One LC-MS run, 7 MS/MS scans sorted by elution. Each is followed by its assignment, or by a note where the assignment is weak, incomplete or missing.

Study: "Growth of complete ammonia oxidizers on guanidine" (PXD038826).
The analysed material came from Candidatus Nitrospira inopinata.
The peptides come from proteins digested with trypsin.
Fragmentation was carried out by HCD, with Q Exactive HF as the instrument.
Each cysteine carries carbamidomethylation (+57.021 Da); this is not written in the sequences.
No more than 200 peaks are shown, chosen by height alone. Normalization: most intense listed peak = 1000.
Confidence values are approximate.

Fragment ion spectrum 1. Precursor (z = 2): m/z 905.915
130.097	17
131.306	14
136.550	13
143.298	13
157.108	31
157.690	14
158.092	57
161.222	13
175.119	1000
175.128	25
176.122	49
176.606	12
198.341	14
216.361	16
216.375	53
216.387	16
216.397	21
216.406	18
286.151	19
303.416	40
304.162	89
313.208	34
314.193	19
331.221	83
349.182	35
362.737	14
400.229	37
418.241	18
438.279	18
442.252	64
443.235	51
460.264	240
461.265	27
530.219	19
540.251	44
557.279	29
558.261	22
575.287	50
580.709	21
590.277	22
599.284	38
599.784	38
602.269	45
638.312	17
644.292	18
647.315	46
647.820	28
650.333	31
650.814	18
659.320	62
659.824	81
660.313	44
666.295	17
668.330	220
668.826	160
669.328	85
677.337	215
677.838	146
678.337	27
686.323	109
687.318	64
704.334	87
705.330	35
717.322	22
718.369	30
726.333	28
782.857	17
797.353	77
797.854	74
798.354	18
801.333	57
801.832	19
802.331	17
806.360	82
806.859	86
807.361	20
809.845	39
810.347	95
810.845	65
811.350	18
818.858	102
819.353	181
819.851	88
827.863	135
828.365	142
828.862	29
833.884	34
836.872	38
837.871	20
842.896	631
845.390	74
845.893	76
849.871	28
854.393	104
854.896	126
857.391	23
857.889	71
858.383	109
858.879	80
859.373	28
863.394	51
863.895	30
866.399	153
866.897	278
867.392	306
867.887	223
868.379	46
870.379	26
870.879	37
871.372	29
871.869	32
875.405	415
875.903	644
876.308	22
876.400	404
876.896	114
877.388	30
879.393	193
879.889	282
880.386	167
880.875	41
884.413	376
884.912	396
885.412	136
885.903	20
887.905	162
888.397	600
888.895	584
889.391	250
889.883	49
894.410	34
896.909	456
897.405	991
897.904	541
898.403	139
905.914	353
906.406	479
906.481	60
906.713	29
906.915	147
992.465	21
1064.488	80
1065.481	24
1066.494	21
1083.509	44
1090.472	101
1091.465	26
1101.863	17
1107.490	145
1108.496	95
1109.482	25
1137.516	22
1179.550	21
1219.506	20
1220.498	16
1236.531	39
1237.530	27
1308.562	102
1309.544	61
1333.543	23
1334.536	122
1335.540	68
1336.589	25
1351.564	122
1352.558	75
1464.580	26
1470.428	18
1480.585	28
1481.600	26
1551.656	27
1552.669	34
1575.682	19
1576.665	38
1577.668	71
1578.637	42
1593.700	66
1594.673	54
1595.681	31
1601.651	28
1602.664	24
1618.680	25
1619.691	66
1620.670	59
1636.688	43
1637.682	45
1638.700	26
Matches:
* [+43.0058]-GQGGDAAHRVDEDERR | 40%
* something else | 60%
Identified fragments: y1-18 at 157.108; y1-17 at 158.092; y1 at 175.119; y1 13C at 176.122; internal-ER at 286.151; y2-18 at 313.208; y2-17 at 314.193; y2 at 331.221; y3-18 at 442.252; y3-17 at 443.235; y3 at 460.264; y3 13C at 461.265; internal-EDER at 530.219; y4-18 at 557.279; y4-17 at 558.261; y4 at 575.287; y11-18^2 at 668.330; y11-18^2 13C at 668.826; y11-18^2 13C2 at 669.328; y11^2 at 677.337; y11^2 13C at 677.838; y11^2 13C2 at 678.337; y5-18 at 686.323; y5 at 704.334; y12-17^2 at 726.333; y14-18^2 at 782.857; b15-18^2 at 809.845; b15-17^2 at 810.347; b15-17^2 13C at 810.845; b15-17^2 13C2 at 811.350; b15^2 at 818.858; y6 at 819.353; precursor-18^2 at 896.909; precursor-17^2 at 897.405; precursor-17^2 13C at 897.904; precursor-17^2 13C2 at 898.403; precursor^2 at 905.914; b10 at 992.465; b11-17 at 1090.472; b11 at 1107.490; b11 13C at 1108.496; b12-17 at 1219.506; b12 at 1236.531; b12 13C at 1237.530; b13-18 at 1333.543; b13-17 at 1334.536; b13-17 13C at 1335.540; b13 at 1351.564; b13 13C at 1352.558; b14 at 1480.585; b14 13C at 1481.600; b15-18 at 1618.680; b15-17 at 1619.691; b15 at 1636.688; b15 13C at 1637.682

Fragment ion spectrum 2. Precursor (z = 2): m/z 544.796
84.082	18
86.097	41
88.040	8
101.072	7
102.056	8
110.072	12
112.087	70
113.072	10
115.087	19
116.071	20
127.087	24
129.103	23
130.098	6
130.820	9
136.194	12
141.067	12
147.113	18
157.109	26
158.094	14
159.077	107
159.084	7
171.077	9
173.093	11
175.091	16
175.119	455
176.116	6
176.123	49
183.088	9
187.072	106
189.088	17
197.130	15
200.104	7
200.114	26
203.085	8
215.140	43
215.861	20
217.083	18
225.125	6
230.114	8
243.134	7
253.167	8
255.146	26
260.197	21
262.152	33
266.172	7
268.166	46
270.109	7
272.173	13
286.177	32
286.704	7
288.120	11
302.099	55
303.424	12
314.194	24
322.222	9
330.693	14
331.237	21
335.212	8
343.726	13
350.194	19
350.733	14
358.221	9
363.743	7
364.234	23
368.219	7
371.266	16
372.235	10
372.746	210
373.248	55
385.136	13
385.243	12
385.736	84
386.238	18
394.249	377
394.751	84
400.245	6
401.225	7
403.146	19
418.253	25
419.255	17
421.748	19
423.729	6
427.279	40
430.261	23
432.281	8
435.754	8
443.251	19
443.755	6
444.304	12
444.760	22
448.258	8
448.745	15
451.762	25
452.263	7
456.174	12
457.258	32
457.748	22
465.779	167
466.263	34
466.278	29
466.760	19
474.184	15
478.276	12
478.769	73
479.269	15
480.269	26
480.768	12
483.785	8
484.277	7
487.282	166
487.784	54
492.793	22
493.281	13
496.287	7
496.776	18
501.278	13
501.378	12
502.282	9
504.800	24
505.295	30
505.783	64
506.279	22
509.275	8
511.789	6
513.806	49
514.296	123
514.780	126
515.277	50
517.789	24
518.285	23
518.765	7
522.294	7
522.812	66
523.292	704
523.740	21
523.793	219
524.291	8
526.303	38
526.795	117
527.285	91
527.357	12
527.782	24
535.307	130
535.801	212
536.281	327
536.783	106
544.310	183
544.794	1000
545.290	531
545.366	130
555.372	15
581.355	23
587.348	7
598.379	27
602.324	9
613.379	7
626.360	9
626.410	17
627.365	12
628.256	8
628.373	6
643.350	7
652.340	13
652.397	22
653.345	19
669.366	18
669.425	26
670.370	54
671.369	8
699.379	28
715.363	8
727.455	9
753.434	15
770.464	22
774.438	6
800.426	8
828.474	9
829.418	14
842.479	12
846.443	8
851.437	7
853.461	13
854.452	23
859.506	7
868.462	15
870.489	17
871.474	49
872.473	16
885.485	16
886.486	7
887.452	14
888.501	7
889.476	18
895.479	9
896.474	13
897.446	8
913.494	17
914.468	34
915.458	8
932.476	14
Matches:
* DADTAK[+43.0058]LRR | 90%
Identified fragments: imm(L/I) at 86.097; a1 at 88.040; imm(R-17) at 112.087; y1-18 at 157.109; y1-17 at 158.094; a2 at 159.077; y1 at 175.119; y1 13C at 176.123; b2 at 187.072; internal-ADT-18 at 270.109; internal-ADT at 288.120; b3 at 302.099; y2-17 at 314.194; y5-17^2 at 335.212; y5^2 at 343.726; b4-18 at 385.136; y6-18^2 at 385.243; y6-17^2 at 385.736; y6-17^2 13C at 386.238; y6^2 at 394.249; y6^2 13C at 394.751; b4 at 403.146; y3-17 at 427.279; y7-17^2 at 443.251; y7-17^2 13C at 443.755; y3 at 444.304; y7^2 at 451.762; y7^2 13C at 452.263; b5-18 at 456.174; b5 at 474.184; y8-18^2 at 478.276; y8-17^2 at 478.769; y8-17^2 13C at 479.269; y8^2 at 487.282; y8^2 13C at 487.784; precursor-17^2 at 536.281; precursor-17^2 13C at 536.783; precursor^2 at 544.794; y4-17 at 598.379; b6-17 at 628.256; y6-17 at 770.464; y7-17 at 885.485; y7-17 13C at 886.486; b8-17 at 897.446; b8 at 914.468

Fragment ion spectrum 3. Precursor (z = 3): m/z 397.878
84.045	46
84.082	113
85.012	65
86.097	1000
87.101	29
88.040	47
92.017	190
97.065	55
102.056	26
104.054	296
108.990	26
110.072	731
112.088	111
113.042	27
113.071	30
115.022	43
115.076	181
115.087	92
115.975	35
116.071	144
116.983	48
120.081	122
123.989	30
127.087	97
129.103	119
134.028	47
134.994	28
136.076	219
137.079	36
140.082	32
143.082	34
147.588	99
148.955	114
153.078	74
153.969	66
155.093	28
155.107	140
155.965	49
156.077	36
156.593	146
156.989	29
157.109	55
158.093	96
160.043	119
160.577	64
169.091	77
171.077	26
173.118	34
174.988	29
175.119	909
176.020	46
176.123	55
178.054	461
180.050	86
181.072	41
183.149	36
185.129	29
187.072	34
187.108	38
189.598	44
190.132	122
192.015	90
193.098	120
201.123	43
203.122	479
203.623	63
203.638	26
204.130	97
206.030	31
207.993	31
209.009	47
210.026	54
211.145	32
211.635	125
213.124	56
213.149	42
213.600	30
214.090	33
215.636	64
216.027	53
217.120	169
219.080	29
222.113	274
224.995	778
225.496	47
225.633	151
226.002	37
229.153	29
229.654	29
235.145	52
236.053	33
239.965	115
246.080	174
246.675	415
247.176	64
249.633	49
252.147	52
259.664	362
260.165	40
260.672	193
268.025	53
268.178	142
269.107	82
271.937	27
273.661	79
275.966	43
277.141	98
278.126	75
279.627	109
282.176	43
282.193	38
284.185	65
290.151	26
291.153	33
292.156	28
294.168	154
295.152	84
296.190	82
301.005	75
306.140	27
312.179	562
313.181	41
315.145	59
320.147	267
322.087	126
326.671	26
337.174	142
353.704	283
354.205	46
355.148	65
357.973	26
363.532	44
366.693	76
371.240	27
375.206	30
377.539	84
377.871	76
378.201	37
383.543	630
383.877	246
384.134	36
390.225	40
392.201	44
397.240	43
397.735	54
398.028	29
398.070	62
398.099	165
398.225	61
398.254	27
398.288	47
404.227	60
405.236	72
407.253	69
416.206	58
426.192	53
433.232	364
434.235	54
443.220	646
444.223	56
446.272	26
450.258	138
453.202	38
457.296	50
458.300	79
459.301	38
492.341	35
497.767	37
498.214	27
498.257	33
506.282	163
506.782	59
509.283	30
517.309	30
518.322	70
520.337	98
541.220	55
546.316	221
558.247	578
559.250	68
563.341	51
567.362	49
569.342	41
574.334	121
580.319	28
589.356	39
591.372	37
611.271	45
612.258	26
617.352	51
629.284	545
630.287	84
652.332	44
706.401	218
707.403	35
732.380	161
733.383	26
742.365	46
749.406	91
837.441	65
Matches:
* [+43.0058]-HRLLADMHR | 85%
* something else | 15%
Identified fragments: imm(L/I) at 86.097; imm(L/I) 13C at 87.101; imm(D) at 88.040; imm(M) at 104.054; imm(H) at 110.072; imm(R-17) at 112.088; a1 at 153.078; y2^2 at 156.593; y1-18 at 157.109; y1-17 at 158.093; b2-17^2 at 160.577; b2^2 at 169.091; y1 at 175.119; y1 13C at 176.123; b1 at 181.072; internal-LA at 185.129; internal-AD at 187.072; y3-17^2 at 213.600; b3-17^2 at 217.120; y3^2 at 222.113; b3^2 at 225.633; internal-MH at 269.107; b4-17^2 at 273.661; y4^2 at 279.627; b4^2 at 282.176; y2-18 at 294.168; y2-17 at 295.152; y5-18^2 at 306.140; y2 at 312.179; y2 13C at 313.181; y5^2 at 315.145; b2-17 at 320.147; b2 at 337.174; b6-17^2 at 366.693; b6^2 at 375.206; internal-DMH at 384.134; precursor-17^3 at 392.201; y3-17 at 426.192; b3-17 at 433.232; b3-17 13C at 434.235; y3 at 443.220; y3 13C at 444.223; b3 at 450.258; y8-17^2 at 497.767; y8^2 at 506.282; y8^2 13C at 506.782; y4-17 at 541.220; b4-17 at 546.316; y4 at 558.247; y4 13C at 559.250; b4 at 563.341; y5-18 at 611.271; y5-17 at 612.258; b5-17 at 617.352; y5 at 629.284; y5 13C at 630.287; b6-17 at 732.380; b6-17 13C at 733.383; y6 at 742.365; b6 at 749.406; y7-18 at 837.441

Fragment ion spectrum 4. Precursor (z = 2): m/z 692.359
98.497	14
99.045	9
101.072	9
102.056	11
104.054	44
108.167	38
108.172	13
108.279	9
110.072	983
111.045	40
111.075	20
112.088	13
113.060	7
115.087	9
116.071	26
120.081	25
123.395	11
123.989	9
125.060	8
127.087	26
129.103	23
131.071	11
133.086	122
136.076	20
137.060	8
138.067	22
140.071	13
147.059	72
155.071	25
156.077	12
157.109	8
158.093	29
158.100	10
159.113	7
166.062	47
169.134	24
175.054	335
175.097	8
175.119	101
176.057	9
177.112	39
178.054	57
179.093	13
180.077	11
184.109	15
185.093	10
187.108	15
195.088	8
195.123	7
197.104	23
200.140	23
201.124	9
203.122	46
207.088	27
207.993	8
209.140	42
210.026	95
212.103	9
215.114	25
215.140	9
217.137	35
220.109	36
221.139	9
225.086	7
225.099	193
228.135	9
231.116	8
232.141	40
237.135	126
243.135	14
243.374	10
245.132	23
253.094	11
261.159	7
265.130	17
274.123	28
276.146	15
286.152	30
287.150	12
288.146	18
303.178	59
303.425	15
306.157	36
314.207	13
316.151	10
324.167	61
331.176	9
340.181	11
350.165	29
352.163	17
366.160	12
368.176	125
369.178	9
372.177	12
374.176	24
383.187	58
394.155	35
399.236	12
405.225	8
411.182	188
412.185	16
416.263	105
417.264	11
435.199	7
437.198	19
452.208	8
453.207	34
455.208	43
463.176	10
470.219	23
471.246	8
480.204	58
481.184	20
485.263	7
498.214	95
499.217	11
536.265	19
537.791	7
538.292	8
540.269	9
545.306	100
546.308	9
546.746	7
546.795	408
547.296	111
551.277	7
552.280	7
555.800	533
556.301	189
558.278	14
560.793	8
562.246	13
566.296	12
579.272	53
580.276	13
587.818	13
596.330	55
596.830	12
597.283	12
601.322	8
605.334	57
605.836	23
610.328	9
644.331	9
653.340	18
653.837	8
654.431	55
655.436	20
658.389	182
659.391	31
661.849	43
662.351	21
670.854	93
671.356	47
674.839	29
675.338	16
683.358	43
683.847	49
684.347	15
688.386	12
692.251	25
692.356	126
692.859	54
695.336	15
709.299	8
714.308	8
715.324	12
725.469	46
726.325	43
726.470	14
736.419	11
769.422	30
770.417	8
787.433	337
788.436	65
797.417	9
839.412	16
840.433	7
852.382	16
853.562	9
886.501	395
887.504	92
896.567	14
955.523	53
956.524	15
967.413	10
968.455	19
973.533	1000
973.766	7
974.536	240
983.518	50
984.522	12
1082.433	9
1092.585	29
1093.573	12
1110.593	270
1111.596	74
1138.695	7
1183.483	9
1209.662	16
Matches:
* [+43.0058]-MVHSVEIEIAGR | 90%
Identified fragments: imm(E) at 102.056; imm(M) at 104.054; imm(H) at 110.072; imm(H) 13C at 111.075; imm(R-17) at 112.088; a1 at 147.059; y1-18 at 157.109; y1-17 at 158.093; internal-SV-28 at 159.113; b1 at 175.054; y1 at 175.119; b1 13C at 176.057; internal-SV at 187.108; internal-HS-28 at 197.104; internal-HS-18 at 207.088; internal-VH-28 at 209.140; y2-17 at 215.114; internal-EI-28 at 215.140; internal-HS at 225.099; y2 at 232.141; internal-VH at 237.135; internal-EI at 243.135; b2 at 274.123; y3-17 at 286.152; y3 at 303.178; internal-VHS-18 at 306.157; internal-SVE at 316.151; internal-VHS at 324.167; internal-EIE at 372.177; a3 at 383.187; y4-17 at 399.236; b3 at 411.182; b3 13C at 412.185; y4 at 416.263; y4 13C at 417.264; internal-HSVE at 453.207; a4 at 470.219; internal-VEIE at 471.246; b4-18 at 480.204; internal-EIEI at 485.263; b4 at 498.214; b4 13C at 499.217; y5 at 545.306; y5 13C at 546.308; y10-18^2 at 546.795; y10-18^2 13C at 547.296; y10^2 at 555.800; y10^2 13C at 556.301; b5-18 at 579.272; b5-18 13C at 580.276; y11-18^2 at 596.330; y11-18^2 13C at 596.830; b5 at 597.283; y11^2 at 605.334; y11^2 13C at 605.836; y6 at 658.389; y6 13C at 659.391; precursor-18^2 at 683.358; precursor-17^2 at 683.847; precursor-17^2 13C at 684.347; precursor^2 at 692.356; precursor^2 13C at 692.859; b6 at 726.325; y7-18 at 769.422; y7 at 787.433; y7 13C at 788.436; b7 at 839.412; y8 at 886.501; y8 13C at 887.504; y9-18 at 955.523; y9-18 13C at 956.524; b8 at 968.455; y9 at 973.533; y9 13C at 974.536; y10-18 at 1092.585; y10-17 at 1093.573; y10 at 1110.593; y10 13C at 1111.596; y11 at 1209.662

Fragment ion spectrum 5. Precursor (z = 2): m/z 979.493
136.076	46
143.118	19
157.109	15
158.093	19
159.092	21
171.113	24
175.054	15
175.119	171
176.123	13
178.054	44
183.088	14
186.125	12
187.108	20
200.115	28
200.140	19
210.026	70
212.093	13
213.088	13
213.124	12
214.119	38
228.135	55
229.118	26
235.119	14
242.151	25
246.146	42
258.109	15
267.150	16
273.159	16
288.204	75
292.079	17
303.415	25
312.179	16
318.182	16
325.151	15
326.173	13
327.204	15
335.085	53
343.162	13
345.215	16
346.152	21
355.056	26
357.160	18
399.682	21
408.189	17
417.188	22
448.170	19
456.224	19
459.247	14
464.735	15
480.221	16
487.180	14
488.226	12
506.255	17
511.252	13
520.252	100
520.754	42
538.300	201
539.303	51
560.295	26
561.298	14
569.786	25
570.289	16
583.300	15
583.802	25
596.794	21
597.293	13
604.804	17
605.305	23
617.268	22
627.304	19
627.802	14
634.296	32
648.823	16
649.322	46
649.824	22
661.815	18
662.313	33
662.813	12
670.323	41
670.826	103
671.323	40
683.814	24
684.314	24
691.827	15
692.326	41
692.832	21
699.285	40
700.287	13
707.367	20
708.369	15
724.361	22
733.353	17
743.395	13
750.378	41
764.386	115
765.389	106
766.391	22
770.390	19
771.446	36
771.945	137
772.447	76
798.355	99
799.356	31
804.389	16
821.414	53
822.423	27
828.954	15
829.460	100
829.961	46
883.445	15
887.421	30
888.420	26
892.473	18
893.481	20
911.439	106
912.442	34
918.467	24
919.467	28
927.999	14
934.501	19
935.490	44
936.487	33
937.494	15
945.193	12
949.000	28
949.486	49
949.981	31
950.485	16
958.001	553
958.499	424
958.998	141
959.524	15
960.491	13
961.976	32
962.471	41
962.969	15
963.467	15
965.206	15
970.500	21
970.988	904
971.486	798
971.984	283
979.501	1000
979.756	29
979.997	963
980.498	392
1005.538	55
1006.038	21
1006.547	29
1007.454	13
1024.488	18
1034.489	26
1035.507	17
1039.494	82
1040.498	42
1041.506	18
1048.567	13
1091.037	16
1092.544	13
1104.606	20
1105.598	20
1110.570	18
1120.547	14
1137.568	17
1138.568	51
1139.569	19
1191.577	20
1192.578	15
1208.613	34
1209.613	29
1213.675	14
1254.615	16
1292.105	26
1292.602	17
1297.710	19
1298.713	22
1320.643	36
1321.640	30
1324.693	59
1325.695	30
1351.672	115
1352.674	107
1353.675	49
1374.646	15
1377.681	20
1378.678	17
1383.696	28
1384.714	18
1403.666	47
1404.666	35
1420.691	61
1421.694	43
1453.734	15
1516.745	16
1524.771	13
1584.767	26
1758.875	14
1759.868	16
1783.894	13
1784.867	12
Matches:
* [+43.0058]-RYAAEGYVAIAPDLYSR | 90%
Identified fragments: imm(Y) at 136.076; y1-18 at 157.109; y1-17 at 158.093; y1 at 175.119; y1 13C at 176.123; b1 at 200.115; internal-AEG at 258.109; internal-PDL at 326.173; b2-17 at 346.152; y3-17 at 408.189; b3-17 at 417.188; b4-17 at 488.226; y4 at 538.300; y4 13C at 539.303; b11^2 at 604.804; b11^2 13C at 605.305; b5-17 at 617.268; b5 at 634.296; y6-17 at 733.353; y6 at 750.378; y7-17 at 804.389; y7 at 821.414; y7 13C at 822.423; y8 at 934.501; precursor-17^2 at 970.988; precursor-17^2 13C at 971.486; precursor-17^2 13C2 at 971.984; precursor^2 at 979.501; precursor^2 13C at 979.997; precursor^2 13C2 at 980.498; y9 at 1005.538; y9 13C at 1006.547; b9-17 at 1007.454; b9 at 1024.488; y10 at 1104.606; b10-17 at 1120.547; b10 at 1137.568; b11-17 at 1191.577; b11-17 13C at 1192.578; b11 at 1208.613; b11 13C at 1209.613; y12 at 1324.693; y12 13C at 1325.695; b13-17 at 1403.666; b13-17 13C at 1404.666; b13 at 1420.691; b13 13C at 1421.694; y13 at 1453.734; b14-17 at 1516.745; y14 at 1524.771; y16 at 1758.875; y16 13C at 1759.868

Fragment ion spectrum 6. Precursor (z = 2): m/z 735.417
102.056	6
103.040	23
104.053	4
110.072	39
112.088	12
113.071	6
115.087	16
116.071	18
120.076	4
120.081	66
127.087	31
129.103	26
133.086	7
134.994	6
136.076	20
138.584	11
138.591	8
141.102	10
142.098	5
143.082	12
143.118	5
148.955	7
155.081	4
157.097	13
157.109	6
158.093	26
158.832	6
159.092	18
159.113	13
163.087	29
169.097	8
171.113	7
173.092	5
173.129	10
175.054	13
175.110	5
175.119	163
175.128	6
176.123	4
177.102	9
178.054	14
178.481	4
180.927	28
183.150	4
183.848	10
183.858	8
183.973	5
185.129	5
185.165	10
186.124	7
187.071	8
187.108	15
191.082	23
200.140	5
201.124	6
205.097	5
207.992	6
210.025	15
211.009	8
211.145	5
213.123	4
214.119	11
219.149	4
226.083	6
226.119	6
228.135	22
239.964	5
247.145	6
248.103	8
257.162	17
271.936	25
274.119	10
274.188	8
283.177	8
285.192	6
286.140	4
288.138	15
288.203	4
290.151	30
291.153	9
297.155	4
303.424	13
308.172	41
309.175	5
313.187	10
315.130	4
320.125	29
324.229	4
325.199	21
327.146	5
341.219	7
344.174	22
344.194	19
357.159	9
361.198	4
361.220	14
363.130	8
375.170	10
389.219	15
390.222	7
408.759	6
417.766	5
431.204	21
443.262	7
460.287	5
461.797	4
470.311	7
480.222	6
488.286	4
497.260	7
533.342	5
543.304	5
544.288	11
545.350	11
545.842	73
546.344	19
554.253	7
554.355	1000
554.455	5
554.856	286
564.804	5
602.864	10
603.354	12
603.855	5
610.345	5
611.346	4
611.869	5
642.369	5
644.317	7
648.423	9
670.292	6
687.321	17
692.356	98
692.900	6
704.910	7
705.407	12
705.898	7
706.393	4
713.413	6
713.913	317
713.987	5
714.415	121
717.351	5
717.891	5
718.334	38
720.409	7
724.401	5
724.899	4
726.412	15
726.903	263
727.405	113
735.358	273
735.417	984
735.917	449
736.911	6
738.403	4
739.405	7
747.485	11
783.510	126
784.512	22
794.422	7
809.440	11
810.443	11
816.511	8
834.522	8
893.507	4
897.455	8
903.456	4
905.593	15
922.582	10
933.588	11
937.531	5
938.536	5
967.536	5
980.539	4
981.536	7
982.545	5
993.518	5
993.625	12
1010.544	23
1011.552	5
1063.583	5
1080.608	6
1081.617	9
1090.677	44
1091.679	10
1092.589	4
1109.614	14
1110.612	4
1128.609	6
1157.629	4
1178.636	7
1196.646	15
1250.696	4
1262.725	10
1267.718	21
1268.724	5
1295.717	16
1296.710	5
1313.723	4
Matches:
* [+43.0058]-FGDPARPLLVSVR | 85%
* something else | 15%
Identified fragments: imm(R-17) at 112.088; imm(F) at 120.081; internal-PA-28 at 141.102; y1-18 at 157.109; y1-17 at 158.093; internal-VS-28 at 159.113; a1 at 163.087; internal-PA at 169.097; y1 at 175.119; y1 13C at 176.123; internal-PL-28 at 183.150; internal-VS at 187.108; b1 at 191.082; internal-PL at 211.145; b2 at 248.103; y2-17 at 257.162; y2 at 274.188; internal-PLL at 324.229; internal-PAR at 325.199; y3-17 at 344.194; y3 at 361.220; b3 at 363.130; y4-17 at 443.262; y4 at 460.287; y8-17^2 at 461.797; y8^2 at 470.311; b9-17^2 at 497.260; y10-18^2 at 545.350; y10-17^2 at 545.842; y10-17^2 13C at 546.344; y10^2 at 554.355; y10^2 13C at 554.856; y11-18^2 at 602.864; y11-17^2 at 603.354; y11-17^2 13C at 603.855; y11^2 at 611.869; internal-PARPLL at 648.423; b6-17 at 670.292; b6 at 687.321; precursor-18^2 at 726.412; precursor-17^2 at 726.903; precursor-17^2 13C at 727.405; precursor^2 at 735.417; precursor^2 13C at 735.917; y7 at 783.510; y7 13C at 784.512; b8 at 897.455; y8-17 at 922.582; a9 at 982.545; b9-17 at 993.518; y9-17 at 993.625; b9 at 1010.544; b9 13C at 1011.552; a10 at 1081.617; y10-17 at 1090.677; y10-17 13C at 1091.679; b10-17 at 1092.589; b10 at 1109.614; b10 13C at 1110.612; b11-18 at 1178.636; b11 at 1196.646; y12-17 at 1262.725; a12 at 1267.718; a12 13C at 1268.724; b12 at 1295.717; b12 13C at 1296.710

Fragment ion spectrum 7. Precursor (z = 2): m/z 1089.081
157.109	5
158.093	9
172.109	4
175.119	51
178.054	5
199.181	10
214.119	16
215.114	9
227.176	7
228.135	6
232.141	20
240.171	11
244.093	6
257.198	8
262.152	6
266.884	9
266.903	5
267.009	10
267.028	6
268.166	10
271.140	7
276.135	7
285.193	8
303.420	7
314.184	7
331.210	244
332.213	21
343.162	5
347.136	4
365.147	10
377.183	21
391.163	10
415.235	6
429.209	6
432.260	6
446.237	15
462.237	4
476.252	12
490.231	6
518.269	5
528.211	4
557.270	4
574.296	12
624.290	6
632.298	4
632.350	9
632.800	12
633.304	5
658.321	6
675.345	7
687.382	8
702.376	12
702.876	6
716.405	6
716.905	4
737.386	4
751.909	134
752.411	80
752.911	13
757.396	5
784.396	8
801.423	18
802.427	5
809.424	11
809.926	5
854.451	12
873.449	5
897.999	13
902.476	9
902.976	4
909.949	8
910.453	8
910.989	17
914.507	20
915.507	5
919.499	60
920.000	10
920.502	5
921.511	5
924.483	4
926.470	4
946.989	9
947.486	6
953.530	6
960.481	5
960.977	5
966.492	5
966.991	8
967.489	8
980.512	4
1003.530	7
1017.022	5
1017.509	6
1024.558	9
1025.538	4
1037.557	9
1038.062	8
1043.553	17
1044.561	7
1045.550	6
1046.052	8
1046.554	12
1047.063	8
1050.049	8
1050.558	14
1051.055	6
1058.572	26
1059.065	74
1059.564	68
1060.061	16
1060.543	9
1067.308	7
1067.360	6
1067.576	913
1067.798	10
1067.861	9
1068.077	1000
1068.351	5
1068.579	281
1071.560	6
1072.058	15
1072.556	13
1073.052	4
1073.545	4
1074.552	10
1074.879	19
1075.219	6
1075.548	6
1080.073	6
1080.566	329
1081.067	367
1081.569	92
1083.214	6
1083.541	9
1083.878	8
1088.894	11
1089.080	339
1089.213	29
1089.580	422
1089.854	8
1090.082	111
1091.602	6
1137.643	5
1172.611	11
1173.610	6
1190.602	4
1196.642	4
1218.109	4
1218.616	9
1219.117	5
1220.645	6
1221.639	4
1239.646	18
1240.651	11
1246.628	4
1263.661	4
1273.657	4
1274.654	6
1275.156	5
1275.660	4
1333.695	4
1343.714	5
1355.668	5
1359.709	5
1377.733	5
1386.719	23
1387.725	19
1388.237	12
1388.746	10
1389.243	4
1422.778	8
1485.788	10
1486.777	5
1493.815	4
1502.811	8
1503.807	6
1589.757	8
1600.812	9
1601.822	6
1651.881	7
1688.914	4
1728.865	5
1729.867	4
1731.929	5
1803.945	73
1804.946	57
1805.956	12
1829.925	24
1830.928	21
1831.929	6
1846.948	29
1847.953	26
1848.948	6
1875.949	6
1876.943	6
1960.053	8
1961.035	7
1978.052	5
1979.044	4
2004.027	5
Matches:
* [+43.0058]-KLFQDVFGREINIQDVGR | 70%
* K[+43.0058]LFQDVFGREINIQDVGR | 15%
These differ only in where the modification sits.
Identified fragments for the first candidate: y1-18 at 157.109; y1-17 at 158.093; b1 at 172.109; y1 at 175.119; y2-17 at 215.114; internal-IN at 228.135; y2 at 232.141; internal-QD at 244.093; a2 at 257.198; b2-17 at 268.166; internal-FQ at 276.135; b2 at 285.193; y3-17 at 314.184; y3 at 331.210; y3 13C at 332.213; internal-QDV at 343.162; internal-FQD at 391.163; b3-17 at 415.235; y4-17 at 429.209; b3 at 432.260; y4 at 446.237; internal-FQDV at 490.231; y5-17 at 557.270; y5 at 574.296; b5-17 at 658.321; b5 at 675.345; y6 at 687.382; y12^2 at 702.376; y12^2 13C at 702.876; b12-17^2 at 737.386; y13^2 at 751.909; y13^2 13C at 752.411; y13^2 13C2 at 752.911; b6-17 at 757.396; y7-17 at 784.396; y7 at 801.423; y7 13C at 802.427; y14^2 at 809.424; y14^2 13C at 809.926; y15^2 at 873.449; y8 at 914.507; y8 13C at 915.507; y16^2 at 946.989; y16^2 13C at 947.486; y17^2 at 1003.530; y9-18 at 1025.538; y9 at 1043.553; y9 13C at 1044.561; precursor-18^2 at 1080.073; precursor-17^2 at 1080.566; precursor-17^2 13C at 1081.067; precursor-17^2 13C2 at 1081.569; precursor^2 at 1089.080; precursor^2 13C at 1089.580; precursor^2 13C2 at 1090.082; y11-17 at 1239.646; y11-17 13C at 1240.651; b10-17 at 1246.628; b10 at 1263.661; b11-17 at 1359.709; y12-17 at 1386.719; y12-17 13C at 1387.725; y13-17 at 1485.788; y13 at 1502.811; y13 13C at 1503.807; y14-17 at 1600.812; y14-17 13C at 1601.822; y15-17 at 1728.865; y15-17 13C at 1729.867; b14 at 1731.929; b15-17 at 1829.925; b15-17 13C at 1830.928; b15-17 13C2 at 1831.929; b15 at 1846.948; b15 13C at 1847.953; b15 13C2 at 1848.948; y16-17 at 1875.949; y16-17 13C at 1876.943